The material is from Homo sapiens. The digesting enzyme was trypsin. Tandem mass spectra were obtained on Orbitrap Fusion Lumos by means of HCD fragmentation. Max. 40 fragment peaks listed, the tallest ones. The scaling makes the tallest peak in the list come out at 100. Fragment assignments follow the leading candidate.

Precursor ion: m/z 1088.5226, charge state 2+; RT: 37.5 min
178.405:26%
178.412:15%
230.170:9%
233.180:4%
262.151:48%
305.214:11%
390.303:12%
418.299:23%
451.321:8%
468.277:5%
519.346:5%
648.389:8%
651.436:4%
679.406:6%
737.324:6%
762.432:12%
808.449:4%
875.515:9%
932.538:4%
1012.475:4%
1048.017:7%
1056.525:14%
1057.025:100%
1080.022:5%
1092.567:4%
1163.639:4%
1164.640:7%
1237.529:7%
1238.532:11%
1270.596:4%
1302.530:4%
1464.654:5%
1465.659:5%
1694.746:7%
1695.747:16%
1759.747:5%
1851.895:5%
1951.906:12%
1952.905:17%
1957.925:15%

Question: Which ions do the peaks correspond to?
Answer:
- 262.15: y2
- 737.32: y7
- 418.30: b1
- 519.35: b2
- 648.39: b3
- 762.43: b4
- 875.52: b5
- 932.54: b6
- 1092.57: b7
- 1237.53: y12-CH4SO
- 1464.65: y14-CH4SO
- 1694.75: y16-CH4SO
- 390.30: a1
- 1056.53: p-CH4SO^2
- 305.21: cleaved tag
- 1238.53: y12-CH4SO isotope
- 1465.66: y14-CH4SO isotope

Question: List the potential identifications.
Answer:
* (+304.21)-ITENIGC(+57.02)VM(+15.99)TGMTADSR (high)

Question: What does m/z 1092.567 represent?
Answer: It is b7 at m/z 1092.567: the first 7 residues (ITENIGC), charge 1+.

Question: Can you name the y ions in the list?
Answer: y2 and y7.